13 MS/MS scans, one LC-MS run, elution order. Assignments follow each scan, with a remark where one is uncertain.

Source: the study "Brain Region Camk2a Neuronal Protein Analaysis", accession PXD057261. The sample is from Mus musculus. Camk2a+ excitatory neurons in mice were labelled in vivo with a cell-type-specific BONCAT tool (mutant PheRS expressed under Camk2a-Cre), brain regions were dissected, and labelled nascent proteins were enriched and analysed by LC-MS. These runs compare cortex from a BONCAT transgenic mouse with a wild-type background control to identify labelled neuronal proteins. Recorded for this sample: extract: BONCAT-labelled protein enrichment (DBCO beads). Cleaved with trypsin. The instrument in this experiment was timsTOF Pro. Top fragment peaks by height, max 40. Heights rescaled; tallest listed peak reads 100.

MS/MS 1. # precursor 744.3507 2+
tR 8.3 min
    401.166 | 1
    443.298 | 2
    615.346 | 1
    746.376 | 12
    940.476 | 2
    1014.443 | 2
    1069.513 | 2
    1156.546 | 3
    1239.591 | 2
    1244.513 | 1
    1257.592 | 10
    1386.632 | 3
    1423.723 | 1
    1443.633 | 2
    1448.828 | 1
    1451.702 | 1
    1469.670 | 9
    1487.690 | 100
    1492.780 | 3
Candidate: TETSED(-h2o)DLGDKAPK
Confidence in the match: 40%
Lower-ranked matches: TETSEDD(-h2o)LGDKAPK (prob. 40%); anything else (prob. 20%)
Localization is not certain.
Assigned peaks, assuming the first: 1487.690 [p] | 1257.592 [y12] | 1156.546 [y11] | 1386.632 [y13] | 940.476 [y9] | 443.298 [y4] | 1069.513 [y10] | 1239.591 [y12-H2O] | 615.346 [y6] | 1244.513 [b12] | 401.166 [b4-H2O]

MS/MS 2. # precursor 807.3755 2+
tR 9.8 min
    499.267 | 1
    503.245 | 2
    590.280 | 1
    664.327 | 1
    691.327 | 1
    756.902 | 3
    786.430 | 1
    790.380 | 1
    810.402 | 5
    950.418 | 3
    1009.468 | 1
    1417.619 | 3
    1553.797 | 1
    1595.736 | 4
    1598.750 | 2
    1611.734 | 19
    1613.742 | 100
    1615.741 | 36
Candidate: PVC(cam)GLHC(cam)VTSPSDGK
Confidence in the match: 90%
Calculated mass: 1612.7338 Da
Mass error: +1.7 ppm
Assigned peaks: 1613.742 [p] | 1417.619 [y13] | 950.418 [y9] | 503.245 [y5] | 691.327 [y7] | 790.380 [y8] | 664.327 [b6] | 590.280 [y6]

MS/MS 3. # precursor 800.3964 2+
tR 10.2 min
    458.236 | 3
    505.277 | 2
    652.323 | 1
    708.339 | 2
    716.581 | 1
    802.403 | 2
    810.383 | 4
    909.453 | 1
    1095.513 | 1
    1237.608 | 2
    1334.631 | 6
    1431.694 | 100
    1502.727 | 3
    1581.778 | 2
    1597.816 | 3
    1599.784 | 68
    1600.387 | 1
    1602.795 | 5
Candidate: PAPPAAGEVTGGHPGER
Confidence in the match: 99%
Calculated mass: 1598.7801 Da
Mass error: -1.2 ppm
Assigned peaks: 1431.694 [y15] | 1599.784 [p] | 1334.631 [y14] | 810.383 [y8] | 1502.727 [y16] | 458.236 [y4] | 1237.608 [y13] | 505.277 [b6] | 909.453 [y9] | 1095.513 [y11] | 652.323 [y6]

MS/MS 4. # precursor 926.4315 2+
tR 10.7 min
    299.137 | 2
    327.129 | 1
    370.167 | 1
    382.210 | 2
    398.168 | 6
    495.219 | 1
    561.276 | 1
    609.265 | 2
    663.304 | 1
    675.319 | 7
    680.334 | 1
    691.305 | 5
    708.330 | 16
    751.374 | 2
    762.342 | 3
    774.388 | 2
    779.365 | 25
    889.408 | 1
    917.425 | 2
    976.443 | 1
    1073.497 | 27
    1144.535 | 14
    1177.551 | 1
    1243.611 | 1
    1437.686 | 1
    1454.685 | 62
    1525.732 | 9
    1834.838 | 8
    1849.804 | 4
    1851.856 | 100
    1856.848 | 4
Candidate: TD(-h2o)GAAPNVAPSDVGGGGGTNR
Confidence in the match: 45%
Lower-ranked matches: T(-h2o)DGAAPNVAPSDVGGGGGTNR (prob. 40%)
Localization is not certain.
Assigned peaks, assuming the first: 1851.856 [p] | 1454.685 [y16] | 1073.497 [y12] | 779.365 [b9] | 708.330 [b8] | 1144.535 [y13] | 1525.732 [y17] | 675.319 [y8] | 398.168 [b5] | 691.305 [b8-NH3] | 762.342 [b9-NH3] | 774.388 [y9] | 609.265 [b7] | 382.210 [internal APNV] | 299.137 [a4] | 751.374 [a9] | 917.425 [p-H2O^2] | 1437.686 [y16-NH3] | 680.334 [a8] | 976.443 [y11] | 495.219 [b6] | 889.408 [y10] | 327.129 [b4] | 1177.551 [b13] | 561.276 [y6] | 1243.611 [y14]

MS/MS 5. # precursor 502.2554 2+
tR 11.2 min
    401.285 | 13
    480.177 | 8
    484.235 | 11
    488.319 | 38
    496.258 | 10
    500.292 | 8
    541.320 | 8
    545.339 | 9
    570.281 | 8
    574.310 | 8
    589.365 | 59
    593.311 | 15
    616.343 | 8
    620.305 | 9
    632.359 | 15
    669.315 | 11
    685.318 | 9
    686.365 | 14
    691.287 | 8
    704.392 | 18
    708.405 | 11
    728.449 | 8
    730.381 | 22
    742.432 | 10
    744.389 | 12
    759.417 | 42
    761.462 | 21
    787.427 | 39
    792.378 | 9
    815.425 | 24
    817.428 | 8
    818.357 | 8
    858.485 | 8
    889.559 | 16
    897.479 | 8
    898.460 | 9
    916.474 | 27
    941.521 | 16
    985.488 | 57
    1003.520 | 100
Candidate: SET(-h2o)DTSLIR
Confidence in the match: 90%
Calculated mass: 1002.4982 Da
Mass error: -1.9 ppm
Assigned peaks: 589.365 [y5] | 787.427 [y7] | 488.319 [y4] | 916.474 [y8] | 704.392 [y6] | 401.285 [y3] | 898.460 [y8-H2O]

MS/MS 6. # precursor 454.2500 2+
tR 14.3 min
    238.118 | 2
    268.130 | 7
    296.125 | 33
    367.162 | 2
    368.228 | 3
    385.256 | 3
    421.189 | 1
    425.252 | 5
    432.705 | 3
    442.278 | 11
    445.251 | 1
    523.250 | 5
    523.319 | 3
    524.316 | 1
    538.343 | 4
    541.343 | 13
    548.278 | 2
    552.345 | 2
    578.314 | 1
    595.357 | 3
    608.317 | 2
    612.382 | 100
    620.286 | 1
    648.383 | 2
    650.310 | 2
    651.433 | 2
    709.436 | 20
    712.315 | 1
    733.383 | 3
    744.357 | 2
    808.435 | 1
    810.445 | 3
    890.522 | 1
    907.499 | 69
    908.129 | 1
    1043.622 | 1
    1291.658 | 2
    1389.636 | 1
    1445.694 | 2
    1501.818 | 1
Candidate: S(-h2o)EPAVGPLR
Confidence in the match: 55%
Lower-ranked matches: SE(-h2o)PAVGPLR (prob. 30%)
Localization is not certain.
Assigned peaks, assuming the first: 612.382 [y6] | 907.499 [p] | 296.125 [b3] | 709.436 [y7] | 541.343 [y5] | 442.278 [y4] | 268.130 [a3] | 425.252 [y4-NH3] | 523.250 [b6] | 595.357 [y6-NH3] | 385.256 [y3] | 368.228 [y3-NH3] | 733.383 [b8] | 367.162 [b4] | 445.251 [p-H2O^2] | 524.316 [y5-NH3]

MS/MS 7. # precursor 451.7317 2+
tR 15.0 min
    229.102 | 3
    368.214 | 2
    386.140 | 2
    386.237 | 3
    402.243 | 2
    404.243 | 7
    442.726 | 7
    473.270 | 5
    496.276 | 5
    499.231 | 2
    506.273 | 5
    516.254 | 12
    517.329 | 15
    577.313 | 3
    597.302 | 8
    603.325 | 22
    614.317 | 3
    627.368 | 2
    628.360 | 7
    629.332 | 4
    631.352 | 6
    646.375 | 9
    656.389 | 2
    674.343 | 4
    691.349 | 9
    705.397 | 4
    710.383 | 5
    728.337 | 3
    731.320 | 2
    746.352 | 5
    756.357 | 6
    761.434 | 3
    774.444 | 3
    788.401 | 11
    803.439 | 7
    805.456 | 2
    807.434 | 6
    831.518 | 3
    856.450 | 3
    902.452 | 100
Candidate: C(pyrocam)IELEKK
Confidence in the match: 40%
Lower-ranked matches: anything else (prob. 60%)
Assigned peaks: 517.329 [y4] | 646.375 [y5] | 628.360 [y5-H2O] | 404.243 [y3] | 442.726 [p-H2O^2] | 756.357 [b6] | 229.102 [a2] | 386.237 [y3-H2O] | 499.231 [b4] | 386.140 [b3]

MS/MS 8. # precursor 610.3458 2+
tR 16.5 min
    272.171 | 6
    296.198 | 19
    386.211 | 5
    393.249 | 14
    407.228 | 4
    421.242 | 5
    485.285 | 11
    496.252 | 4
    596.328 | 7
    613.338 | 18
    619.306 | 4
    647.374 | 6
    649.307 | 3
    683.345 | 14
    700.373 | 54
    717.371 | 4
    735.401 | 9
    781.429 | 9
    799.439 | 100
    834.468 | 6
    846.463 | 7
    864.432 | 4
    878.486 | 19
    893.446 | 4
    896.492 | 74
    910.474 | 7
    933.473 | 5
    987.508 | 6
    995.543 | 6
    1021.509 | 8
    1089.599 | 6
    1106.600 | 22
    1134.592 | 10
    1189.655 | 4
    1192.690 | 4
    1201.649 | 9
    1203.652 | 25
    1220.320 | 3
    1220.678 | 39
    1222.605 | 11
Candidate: LN(-nh3)IPVSQVNPR
Confidence in the match: 70%
Lower-ranked matches: anything else (prob. 30%)
Assigned peaks: 799.439 [y7] | 896.492 [y8] | 700.373 [y6] | 1106.600 [y10] | 296.198 [a3] | 878.486 [y8-H2O] | 613.338 [y5] | 393.249 [a4] | 683.345 [y6-NH3] | 485.285 [y4] | 781.429 [y7-H2O] | 735.401 [b7] | 834.468 [b8] | 272.171 [y2] | 421.242 [b4] | 386.211 [y3] | 407.228 [internal N(-nh3)IPV]

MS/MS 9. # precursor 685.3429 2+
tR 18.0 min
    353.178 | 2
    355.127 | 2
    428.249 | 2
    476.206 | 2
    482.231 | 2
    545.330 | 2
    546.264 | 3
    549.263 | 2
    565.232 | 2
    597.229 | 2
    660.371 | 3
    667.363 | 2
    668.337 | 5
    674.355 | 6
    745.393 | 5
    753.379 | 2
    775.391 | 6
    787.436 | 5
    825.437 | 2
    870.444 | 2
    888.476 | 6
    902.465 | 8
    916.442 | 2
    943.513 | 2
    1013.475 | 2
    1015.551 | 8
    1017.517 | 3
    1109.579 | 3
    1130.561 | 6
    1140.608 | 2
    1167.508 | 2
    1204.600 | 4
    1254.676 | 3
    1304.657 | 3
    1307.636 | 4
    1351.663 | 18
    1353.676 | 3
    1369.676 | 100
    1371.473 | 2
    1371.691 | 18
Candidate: (fo)-YYLDLKENQR
Confidence in the match: 35%
Lower-ranked matches: anything else (prob. 65%)
Assigned peaks: 1369.676 [p] | 902.465 [y7] | 1015.551 [y8] | 674.355 [y5] | 787.436 [y6] | 546.264 [y4] | 565.232 [b4-H2O] | 355.127 [b2]

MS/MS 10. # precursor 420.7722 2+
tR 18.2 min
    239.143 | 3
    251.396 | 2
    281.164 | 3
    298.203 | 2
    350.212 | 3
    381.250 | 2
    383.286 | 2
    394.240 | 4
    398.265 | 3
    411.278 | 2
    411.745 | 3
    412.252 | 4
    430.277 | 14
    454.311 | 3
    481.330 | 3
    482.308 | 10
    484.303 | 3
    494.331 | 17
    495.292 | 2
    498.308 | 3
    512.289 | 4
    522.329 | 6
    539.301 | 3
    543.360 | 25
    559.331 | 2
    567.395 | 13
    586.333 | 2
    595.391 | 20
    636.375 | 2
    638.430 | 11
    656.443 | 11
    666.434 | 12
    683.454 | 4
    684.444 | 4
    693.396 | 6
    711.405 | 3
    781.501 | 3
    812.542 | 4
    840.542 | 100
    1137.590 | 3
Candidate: (fo)-RILALAR
Confidence in the match: 85%
Lower-ranked matches: anything else (prob. 15%)
Calculated mass: 839.5341 Da
Mass error: -5.1 ppm
Assigned peaks: 840.542 [p] | 543.360 [y5] | 595.391 [b5] | 430.277 [y4] | 567.395 [a5] | 666.434 [b6] | 656.443 [y6] | 638.430 [a6] | 482.308 [b4] | 394.240 [b3-NH3] | 454.311 [a4] | 281.164 [b2-NH3] | 298.203 [b5^2] | 411.278 [b3]

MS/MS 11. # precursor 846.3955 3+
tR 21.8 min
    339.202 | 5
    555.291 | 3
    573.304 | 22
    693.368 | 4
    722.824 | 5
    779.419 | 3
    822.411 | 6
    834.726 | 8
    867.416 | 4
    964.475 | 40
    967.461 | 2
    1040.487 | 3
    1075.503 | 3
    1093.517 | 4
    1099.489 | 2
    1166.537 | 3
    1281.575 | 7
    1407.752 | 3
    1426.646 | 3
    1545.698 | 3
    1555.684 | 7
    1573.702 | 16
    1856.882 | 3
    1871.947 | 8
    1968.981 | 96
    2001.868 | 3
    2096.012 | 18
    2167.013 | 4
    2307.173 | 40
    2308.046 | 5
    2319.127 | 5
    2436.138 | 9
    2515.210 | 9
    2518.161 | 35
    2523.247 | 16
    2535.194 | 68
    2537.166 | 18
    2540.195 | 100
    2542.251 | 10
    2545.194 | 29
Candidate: FREFLETQDDYEPSW(kyn)SLQDK
Confidence in the match: 35%
Lower-ranked matches: anything else (prob. 65%)
Assigned peaks: 964.475 [y8] | 1573.702 [b12] | 1281.575 [b10] | 1555.684 [b12-H2O] | 822.411 [b6] | 722.824 [b11^2] | 867.416 [y7] | 1093.517 [y9] | 693.368 [b5] | 1166.537 [b9] | 1075.503 [y9-H2O] | 1426.646 [b11-H2O]

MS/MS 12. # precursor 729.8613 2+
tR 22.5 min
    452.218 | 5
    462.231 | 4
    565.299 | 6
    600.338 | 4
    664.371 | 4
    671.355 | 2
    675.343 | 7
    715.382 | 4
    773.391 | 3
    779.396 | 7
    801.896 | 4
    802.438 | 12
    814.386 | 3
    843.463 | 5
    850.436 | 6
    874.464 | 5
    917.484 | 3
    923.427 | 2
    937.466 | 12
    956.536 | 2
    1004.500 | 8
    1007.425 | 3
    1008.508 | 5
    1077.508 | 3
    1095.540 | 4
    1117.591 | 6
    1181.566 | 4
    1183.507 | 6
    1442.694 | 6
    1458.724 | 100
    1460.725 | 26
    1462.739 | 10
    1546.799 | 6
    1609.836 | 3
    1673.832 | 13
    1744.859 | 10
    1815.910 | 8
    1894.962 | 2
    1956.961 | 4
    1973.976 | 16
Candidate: C(pyrocam)VVLSDPLKDSSR
Confidence in the match: 40%
Lower-ranked matches: anything else (prob. 60%)
Assigned peaks: 1458.724 [p] | 802.438 [y7] | 1004.500 [y9] | 1117.591 [y10] | 917.484 [y8]

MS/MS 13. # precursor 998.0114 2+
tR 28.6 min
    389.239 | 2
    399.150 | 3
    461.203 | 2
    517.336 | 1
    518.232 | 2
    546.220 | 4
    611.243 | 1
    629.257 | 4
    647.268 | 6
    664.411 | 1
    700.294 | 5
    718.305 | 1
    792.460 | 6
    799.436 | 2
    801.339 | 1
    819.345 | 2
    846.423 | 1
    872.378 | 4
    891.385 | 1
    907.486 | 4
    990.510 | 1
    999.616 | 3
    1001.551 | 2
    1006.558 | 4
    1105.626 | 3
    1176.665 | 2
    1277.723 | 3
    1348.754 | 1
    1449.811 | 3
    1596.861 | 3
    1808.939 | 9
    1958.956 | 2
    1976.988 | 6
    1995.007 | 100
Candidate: (fo)-SAPDFTATAVVDGAFKEIK
Confidence in the match: 85%
Lower-ranked matches: anything else (prob. 15%)
Calculated mass: 1993.9997 Da
Mass error: +4.3 ppm
Assigned peaks: 1995.007 [p] | 1808.939 [y17] | 792.460 [y7] | 647.268 [b6] | 700.294 [b7-H2O] | 907.486 [y8] | 872.378 [b9-H2O] | 1006.558 [y9] | 629.257 [b6-H2O] | 546.220 [b5] | 1449.811 [y14] | 1105.626 [y10] | 1596.861 [y15] | 1277.723 [y12] | 399.150 [b4] | 461.203 [internal PDFT] | 1176.665 [y11] | 819.345 [b8] | 389.239 [y3] | 801.339 [b8-H2O] | 718.305 [b7] | 664.411 [y5] | 1348.754 [y13] | 517.336 [y4]